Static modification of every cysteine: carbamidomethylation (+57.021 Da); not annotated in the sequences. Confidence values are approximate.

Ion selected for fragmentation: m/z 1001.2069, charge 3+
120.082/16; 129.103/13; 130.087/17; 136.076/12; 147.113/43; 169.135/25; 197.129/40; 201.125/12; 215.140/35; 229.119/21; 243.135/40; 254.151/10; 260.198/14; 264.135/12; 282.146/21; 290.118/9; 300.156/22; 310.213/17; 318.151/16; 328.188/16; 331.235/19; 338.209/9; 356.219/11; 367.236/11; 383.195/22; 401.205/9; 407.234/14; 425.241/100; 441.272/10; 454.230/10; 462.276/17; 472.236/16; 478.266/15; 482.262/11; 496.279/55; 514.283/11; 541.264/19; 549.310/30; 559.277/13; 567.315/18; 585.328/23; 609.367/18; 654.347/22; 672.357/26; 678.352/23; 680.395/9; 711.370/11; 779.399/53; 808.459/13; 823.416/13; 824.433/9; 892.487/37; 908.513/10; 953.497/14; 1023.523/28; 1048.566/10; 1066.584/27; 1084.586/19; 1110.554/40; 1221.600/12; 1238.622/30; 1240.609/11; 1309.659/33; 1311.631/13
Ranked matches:
1) EIISAASPTTIPVLDALAQSMITESMAIK	99%
Elemental formula: C131H225N31O44S2
Calculated monoisotopic mass: 3000.5763 Da
Error: +7.5 ppm
Explained intensity: 76%
Protein's organism: Homo sapiens
Order not fixed by the main ion series: E1-I2, S4-A5, P8-T9, T10-I11, P12-L17
Annotation: b4-18 (425.24); b5-18 (496.28); y7 (779.40); y1 (147.11); int. PV (197.13); b2 (243.14); y10 (1110.55); y8 (892.49); a2 (215.14); y12 (1309.66); y11 (1238.62); y5 (549.31); y9 (1023.52); y20^2 (1066.58); b7 (672.36); int. PV-28 (169.14); y6 (678.35); b6 (585.33); int. PTT (300.16); b7-18 (654.35); int. LD (229.12); int. PTT-18 (282.15); b11 (1084.59); y3 (331.24); int. PTTIPV (609.37); b6-18 (567.32); int. IPV (310.21); y1-17 (130.09); y4 (462.28); int. VLD (328.19); y2 (260.20); b10-18 (953.50); y1-18 (129.10); y11-17 (1221.60); int. IS (201.13); b3 (356.22); b5 (514.28); int. SMA (290.12); b3-18 (338.21)

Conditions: The sample comes from Homo sapiens. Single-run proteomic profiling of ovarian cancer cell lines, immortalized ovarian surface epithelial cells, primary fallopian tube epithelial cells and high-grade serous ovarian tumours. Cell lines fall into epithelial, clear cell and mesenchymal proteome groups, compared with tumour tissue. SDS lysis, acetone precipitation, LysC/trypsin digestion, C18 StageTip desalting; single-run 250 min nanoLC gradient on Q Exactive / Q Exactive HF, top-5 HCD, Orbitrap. Sample conditions: material: cell line; strain: IOSE397. Cleaved with trypsin. Fragmentation type: HCD.